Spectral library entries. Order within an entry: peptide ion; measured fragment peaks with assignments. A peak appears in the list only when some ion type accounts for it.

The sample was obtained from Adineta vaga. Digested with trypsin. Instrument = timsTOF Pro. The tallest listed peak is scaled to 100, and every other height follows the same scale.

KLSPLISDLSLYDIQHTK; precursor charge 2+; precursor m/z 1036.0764
[242.187, 27] [b2], [248.163, 43] [y2], [298.177, 21] [int(LSP)], [385.219, 20] [y3], [496.258, 26] [y4-NH3],
[652.445, 68] [b6], [836.493, 22] [b8-H2O], [837.485, 24] [b8-NH3], [904.461, 29] [y7], [906.968, 36] [y16-NH3^2+],
[912.509, 37] [b16^2+], [915.476, 20] [y16^2+], [915.985, 39] [y16^2+ isotope], [963.028, 70] [b17^2+], [963.504, 29] [y17-NH3^2+],
[972.042, 20] [y17^2+], [1027.062, 30] [p-H2O^2+], [1027.566, 100] [p-NH3^2+], [1104.566, 72] [y9], [1445.784, 20] [b13]
Reliability: 99%